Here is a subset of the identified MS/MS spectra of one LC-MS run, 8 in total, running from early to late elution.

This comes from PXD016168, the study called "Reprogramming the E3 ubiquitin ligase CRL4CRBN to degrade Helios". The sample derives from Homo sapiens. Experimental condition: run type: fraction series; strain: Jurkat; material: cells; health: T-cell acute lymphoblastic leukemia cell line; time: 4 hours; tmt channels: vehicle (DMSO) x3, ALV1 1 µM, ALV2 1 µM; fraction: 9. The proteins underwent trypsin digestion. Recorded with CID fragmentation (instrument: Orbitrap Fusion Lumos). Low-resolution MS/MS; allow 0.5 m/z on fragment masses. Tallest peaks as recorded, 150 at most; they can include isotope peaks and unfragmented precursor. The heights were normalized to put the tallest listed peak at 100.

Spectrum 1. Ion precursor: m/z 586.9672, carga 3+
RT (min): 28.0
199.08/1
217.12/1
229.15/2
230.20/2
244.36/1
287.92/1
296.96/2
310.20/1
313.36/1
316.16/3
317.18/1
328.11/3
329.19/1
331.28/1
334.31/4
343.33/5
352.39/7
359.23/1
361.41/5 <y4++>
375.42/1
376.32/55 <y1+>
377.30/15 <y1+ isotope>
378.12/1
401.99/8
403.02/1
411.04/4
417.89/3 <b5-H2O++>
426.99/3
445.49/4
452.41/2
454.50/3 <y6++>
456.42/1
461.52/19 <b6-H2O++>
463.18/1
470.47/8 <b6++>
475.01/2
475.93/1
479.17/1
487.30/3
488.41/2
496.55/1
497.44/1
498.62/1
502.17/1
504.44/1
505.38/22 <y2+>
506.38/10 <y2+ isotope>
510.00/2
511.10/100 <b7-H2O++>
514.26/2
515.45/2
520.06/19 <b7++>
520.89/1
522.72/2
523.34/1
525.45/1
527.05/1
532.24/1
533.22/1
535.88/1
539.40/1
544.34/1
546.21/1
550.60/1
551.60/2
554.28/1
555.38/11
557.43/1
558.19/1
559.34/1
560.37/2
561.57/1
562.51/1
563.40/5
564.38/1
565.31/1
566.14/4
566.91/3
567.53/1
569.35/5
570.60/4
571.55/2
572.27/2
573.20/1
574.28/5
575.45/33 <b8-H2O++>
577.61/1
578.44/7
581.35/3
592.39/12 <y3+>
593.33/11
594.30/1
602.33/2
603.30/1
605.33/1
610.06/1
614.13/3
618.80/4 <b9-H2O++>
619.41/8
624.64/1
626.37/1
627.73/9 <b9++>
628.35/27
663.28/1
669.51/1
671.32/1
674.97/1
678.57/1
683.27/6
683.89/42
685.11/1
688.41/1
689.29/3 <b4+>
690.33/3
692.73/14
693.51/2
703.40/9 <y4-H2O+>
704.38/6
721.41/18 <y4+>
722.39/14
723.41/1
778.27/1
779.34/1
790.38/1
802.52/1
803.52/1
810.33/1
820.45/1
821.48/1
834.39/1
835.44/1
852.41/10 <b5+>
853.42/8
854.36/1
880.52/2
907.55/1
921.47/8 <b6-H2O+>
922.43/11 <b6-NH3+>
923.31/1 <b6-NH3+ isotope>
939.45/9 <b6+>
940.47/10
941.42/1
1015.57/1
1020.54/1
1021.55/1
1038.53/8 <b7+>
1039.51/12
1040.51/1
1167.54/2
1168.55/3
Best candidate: [TMT6plex]-EQDSYSVESEK[TMT6plex] (confidence 0.99)
Error: +4.1 ppm; Bonds covered: 7 of 10; Taxon: Homo sapiens

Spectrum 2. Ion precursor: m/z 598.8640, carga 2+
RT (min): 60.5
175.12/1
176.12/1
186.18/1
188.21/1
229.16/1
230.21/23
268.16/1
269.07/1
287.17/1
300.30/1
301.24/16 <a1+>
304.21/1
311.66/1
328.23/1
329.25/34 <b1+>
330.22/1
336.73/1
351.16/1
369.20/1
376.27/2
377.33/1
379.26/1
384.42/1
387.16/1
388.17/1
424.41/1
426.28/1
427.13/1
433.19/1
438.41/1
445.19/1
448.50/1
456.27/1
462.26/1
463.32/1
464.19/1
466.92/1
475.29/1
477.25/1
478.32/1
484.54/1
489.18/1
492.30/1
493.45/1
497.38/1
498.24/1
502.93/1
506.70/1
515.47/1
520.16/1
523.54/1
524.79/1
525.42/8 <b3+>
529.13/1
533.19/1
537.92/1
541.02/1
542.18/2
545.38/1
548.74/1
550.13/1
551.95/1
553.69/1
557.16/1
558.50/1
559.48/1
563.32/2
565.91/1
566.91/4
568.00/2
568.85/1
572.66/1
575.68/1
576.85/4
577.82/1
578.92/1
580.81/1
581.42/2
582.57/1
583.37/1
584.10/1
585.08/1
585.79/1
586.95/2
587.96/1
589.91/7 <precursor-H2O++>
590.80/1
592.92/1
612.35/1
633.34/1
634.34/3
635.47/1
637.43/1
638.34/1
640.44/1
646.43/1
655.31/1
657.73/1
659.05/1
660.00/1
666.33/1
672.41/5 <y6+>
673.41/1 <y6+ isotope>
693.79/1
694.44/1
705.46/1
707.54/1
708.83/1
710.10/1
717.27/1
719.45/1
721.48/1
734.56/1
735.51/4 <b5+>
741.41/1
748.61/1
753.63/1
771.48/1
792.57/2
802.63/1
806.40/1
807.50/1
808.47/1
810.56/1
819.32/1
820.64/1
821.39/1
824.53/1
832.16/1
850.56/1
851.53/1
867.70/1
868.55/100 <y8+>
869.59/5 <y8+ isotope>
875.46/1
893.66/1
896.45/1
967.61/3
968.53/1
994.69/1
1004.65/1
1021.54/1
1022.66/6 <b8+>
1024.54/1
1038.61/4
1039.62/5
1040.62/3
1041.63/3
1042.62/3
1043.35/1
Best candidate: [TMT6plex]-VPVPIGTER (confidence 0.99)
Error: +0.6 ppm; Bonds covered: 4 of 8; Taxon: Homo sapiens

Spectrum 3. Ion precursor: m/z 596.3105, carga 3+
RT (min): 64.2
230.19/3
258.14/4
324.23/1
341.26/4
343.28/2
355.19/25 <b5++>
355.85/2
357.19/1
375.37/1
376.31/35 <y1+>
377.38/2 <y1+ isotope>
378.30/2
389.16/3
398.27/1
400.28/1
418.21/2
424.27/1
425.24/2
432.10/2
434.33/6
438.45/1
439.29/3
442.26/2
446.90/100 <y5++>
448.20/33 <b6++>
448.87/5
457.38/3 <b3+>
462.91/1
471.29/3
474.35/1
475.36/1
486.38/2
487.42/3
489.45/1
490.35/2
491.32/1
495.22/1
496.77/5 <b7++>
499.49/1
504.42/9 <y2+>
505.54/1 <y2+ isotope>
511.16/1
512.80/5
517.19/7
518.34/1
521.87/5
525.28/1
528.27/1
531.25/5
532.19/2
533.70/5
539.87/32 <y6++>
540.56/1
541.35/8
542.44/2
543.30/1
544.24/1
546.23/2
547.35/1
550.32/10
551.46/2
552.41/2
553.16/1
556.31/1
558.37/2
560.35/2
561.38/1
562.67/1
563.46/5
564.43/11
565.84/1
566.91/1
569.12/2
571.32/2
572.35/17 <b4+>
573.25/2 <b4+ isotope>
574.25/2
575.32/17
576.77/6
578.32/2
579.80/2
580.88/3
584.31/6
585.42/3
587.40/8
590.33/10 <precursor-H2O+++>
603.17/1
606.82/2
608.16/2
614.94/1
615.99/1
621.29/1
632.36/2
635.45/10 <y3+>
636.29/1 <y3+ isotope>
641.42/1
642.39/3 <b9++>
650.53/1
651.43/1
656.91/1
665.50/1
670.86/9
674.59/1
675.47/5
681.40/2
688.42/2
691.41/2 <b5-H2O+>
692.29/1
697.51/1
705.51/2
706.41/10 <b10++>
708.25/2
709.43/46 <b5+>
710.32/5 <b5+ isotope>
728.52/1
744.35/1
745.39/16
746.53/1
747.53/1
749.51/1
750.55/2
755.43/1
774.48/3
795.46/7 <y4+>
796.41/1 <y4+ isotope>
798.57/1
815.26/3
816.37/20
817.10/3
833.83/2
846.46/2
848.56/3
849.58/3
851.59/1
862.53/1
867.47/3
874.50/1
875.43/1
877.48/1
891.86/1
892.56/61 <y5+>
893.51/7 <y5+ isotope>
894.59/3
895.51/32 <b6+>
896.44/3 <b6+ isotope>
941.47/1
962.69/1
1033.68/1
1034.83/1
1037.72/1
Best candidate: [TMT6plex]-GVADHWPC[Carbamidomethyl]MQK[TMT6plex] (confidence 0.99)
Error: +2.0 ppm; Bonds covered: 8 of 10; Taxon: Homo sapiens

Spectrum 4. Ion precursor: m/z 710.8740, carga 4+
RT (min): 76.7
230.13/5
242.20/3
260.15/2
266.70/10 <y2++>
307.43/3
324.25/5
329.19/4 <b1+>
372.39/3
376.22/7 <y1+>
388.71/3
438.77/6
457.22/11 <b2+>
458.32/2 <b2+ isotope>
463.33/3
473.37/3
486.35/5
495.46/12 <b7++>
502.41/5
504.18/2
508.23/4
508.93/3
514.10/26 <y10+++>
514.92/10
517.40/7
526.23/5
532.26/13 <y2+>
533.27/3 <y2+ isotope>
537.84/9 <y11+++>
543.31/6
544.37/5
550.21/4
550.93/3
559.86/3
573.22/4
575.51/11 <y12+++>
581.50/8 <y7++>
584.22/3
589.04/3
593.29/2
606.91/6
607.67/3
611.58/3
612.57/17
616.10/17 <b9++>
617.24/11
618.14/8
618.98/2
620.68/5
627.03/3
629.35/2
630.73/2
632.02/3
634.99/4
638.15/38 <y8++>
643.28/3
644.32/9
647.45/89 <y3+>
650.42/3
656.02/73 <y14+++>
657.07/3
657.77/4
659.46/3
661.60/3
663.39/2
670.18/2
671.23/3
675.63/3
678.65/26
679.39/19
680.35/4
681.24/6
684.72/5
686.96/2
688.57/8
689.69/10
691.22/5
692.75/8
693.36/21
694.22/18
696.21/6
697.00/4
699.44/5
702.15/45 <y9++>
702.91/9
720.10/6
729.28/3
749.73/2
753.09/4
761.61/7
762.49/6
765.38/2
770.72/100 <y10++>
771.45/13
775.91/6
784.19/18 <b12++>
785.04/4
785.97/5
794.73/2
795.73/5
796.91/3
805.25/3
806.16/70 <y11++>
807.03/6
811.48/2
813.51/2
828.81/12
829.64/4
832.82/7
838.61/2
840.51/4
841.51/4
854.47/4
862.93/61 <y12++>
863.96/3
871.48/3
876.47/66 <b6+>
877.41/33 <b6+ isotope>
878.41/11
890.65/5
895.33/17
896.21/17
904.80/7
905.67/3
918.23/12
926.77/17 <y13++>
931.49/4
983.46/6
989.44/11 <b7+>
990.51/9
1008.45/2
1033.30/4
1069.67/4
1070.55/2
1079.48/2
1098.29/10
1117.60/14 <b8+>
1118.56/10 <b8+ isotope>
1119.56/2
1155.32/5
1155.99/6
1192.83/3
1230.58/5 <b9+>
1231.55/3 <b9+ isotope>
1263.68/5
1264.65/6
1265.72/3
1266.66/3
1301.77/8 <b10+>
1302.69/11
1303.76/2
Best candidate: [TMT6plex]-VQC[Carbamidomethyl]SGDLQLAHQLQQEEDRK[TMT6plex] (confidence 0.99)
Error: +0.6 ppm; Bonds covered: 13 of 19; Taxon: Homo sapiens

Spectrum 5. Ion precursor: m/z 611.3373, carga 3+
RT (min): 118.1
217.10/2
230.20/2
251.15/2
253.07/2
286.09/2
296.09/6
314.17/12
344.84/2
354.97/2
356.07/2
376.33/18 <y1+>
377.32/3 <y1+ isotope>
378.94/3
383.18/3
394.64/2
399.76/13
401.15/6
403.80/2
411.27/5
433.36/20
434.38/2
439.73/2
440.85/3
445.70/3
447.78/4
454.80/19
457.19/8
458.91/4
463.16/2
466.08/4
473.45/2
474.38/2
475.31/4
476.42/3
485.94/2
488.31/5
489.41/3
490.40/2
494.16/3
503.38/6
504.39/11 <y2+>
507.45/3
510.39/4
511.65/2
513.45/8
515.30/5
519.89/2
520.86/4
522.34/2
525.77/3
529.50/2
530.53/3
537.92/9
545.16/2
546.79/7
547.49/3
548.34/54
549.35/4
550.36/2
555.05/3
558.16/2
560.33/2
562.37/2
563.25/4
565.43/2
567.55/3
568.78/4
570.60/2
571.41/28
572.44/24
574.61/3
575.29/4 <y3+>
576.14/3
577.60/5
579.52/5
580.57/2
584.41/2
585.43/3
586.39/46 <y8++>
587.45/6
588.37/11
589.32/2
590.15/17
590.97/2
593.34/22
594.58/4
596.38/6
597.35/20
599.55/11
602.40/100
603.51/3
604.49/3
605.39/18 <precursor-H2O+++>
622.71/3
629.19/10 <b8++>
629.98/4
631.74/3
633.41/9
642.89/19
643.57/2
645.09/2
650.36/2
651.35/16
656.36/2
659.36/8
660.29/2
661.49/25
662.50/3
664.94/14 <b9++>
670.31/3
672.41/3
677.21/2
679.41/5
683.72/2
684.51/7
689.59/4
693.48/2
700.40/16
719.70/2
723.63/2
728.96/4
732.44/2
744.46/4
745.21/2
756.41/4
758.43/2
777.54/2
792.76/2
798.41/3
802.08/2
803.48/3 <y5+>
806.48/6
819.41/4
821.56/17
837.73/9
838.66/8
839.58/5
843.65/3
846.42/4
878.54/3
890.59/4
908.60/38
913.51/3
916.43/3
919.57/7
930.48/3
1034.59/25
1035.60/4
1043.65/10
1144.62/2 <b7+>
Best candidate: [TMT6plex]-DEWQQLDLAQK[TMT6plex] (confidence 0.90)
Error: +1.0 ppm; Bonds covered: 6 of 10; Taxon: Homo sapiens

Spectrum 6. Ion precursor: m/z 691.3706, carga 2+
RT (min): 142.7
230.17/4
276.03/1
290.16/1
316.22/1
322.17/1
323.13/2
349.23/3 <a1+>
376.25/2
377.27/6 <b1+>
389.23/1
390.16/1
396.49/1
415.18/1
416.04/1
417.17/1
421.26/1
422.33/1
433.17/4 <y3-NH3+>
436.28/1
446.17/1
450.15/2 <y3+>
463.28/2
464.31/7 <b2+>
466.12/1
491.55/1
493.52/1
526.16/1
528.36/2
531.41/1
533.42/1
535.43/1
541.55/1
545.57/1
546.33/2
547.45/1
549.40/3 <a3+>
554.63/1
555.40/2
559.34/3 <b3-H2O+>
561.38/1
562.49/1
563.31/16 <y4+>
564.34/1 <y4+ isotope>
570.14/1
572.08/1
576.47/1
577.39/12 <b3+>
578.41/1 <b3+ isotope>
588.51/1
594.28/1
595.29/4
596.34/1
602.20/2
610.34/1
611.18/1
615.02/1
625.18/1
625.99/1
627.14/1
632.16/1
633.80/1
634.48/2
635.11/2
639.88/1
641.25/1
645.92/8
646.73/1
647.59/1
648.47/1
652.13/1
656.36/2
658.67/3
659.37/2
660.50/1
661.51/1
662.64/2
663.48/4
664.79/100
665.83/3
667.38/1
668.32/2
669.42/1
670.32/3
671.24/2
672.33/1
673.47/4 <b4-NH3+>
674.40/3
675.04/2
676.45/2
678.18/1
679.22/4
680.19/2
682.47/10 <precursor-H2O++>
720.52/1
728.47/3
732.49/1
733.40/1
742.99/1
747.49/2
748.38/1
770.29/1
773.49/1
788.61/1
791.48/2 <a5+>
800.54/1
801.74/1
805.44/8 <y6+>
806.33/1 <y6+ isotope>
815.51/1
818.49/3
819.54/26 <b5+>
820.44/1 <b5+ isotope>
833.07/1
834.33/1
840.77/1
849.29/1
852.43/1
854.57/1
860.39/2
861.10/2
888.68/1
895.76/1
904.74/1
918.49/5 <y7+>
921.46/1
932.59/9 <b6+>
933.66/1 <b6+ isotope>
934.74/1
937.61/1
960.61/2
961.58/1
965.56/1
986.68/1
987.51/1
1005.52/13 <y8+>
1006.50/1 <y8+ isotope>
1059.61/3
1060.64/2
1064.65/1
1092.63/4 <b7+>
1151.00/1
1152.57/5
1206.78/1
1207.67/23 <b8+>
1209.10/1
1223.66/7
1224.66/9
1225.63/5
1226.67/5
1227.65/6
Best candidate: [TMT6plex]-FSILEIC[Carbamidomethyl]DR (confidence 0.99)
Error: -0.6 ppm; Bonds covered: 7 of 8; Taxon: Homo sapiens

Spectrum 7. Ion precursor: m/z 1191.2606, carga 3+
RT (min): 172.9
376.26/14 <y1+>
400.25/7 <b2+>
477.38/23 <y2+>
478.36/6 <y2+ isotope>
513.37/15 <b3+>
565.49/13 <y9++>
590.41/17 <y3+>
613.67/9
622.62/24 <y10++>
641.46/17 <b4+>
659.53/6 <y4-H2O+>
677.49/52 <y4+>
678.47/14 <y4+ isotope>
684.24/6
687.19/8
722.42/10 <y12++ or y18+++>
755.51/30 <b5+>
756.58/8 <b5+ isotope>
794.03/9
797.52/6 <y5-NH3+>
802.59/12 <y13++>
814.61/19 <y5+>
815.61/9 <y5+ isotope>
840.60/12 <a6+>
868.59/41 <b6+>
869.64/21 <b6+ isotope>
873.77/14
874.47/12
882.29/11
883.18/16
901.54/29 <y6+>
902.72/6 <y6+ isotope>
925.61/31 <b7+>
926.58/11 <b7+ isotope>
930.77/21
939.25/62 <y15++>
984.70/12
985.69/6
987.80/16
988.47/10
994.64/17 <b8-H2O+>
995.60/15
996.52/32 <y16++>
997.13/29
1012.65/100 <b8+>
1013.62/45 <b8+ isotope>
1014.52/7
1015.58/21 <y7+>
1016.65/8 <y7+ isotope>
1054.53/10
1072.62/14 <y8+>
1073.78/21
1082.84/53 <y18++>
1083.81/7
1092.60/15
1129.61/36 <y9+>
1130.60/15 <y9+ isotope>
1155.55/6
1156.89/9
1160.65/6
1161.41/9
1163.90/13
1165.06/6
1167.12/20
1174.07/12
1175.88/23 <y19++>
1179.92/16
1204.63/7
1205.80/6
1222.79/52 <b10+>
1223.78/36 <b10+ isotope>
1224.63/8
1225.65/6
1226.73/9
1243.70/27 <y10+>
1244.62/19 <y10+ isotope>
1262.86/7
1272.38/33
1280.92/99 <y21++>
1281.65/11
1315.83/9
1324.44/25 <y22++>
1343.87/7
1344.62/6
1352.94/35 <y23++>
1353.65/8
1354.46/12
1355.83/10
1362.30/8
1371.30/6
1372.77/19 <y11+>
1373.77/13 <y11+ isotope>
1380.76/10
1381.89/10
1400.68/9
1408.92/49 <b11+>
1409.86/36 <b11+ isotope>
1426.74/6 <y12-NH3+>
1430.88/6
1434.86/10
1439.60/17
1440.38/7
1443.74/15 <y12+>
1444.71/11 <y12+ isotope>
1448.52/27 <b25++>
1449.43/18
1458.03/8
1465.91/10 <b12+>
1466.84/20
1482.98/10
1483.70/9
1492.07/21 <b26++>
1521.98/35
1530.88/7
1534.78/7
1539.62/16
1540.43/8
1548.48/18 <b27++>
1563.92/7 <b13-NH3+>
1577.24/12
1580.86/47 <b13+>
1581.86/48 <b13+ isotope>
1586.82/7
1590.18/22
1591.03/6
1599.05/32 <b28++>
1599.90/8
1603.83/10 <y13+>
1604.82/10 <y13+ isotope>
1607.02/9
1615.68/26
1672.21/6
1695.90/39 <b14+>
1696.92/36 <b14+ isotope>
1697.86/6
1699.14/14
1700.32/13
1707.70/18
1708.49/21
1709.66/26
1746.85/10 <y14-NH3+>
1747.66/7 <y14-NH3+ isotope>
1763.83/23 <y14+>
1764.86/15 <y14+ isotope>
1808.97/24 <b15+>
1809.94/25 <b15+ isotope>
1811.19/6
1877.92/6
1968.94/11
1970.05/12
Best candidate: [TMT6plex]-IGIQNLGSPLWGDDIC[Carbamidomethyl]C[Carbamidomethyl]AENGGNSHSLTK[TMT6plex] (confidence 0.99)
Error: -0.0 ppm; Bonds covered: 26 of 28; Taxon: Homo sapiens

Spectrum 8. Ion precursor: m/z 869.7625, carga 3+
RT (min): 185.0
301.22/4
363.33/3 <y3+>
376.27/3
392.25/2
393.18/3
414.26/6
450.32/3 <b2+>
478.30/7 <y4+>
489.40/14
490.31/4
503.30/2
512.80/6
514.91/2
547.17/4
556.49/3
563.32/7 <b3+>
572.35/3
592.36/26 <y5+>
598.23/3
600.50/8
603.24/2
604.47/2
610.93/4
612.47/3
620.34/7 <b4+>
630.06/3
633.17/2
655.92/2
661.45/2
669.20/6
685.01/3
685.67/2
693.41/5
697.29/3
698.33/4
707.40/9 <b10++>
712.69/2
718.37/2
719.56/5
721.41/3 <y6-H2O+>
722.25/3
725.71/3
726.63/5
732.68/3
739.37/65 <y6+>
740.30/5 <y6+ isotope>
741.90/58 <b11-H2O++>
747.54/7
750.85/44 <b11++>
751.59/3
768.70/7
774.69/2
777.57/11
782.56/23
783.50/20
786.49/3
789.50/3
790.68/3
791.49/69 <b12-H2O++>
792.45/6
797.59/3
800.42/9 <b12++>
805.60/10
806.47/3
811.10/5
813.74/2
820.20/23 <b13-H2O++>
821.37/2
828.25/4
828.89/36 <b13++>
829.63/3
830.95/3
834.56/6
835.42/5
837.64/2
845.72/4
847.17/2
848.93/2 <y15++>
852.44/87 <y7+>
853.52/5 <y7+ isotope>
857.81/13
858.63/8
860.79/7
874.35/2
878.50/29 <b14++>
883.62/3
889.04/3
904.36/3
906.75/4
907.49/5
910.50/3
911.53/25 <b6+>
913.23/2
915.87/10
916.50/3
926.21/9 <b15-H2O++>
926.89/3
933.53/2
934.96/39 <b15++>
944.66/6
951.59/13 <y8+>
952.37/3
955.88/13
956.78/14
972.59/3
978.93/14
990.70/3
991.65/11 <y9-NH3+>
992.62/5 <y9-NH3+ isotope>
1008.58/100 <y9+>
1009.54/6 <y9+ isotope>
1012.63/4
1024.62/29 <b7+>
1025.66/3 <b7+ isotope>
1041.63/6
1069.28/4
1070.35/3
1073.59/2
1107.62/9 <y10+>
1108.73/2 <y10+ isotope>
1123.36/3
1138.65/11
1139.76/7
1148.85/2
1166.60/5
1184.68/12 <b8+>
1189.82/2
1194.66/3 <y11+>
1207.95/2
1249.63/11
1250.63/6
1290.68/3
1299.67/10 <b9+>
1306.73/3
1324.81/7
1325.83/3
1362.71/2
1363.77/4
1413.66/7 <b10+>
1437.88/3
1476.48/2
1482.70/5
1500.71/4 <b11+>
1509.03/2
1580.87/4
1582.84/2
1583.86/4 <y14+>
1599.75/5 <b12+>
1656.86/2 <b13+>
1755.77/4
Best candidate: [TMT6plex]-YGLGYQLC[Carbamidomethyl]DNSVGVLFNDSTR (confidence 0.99)
Error: +0.7 ppm; Bonds covered: 16 of 20; Taxon: Homo sapiens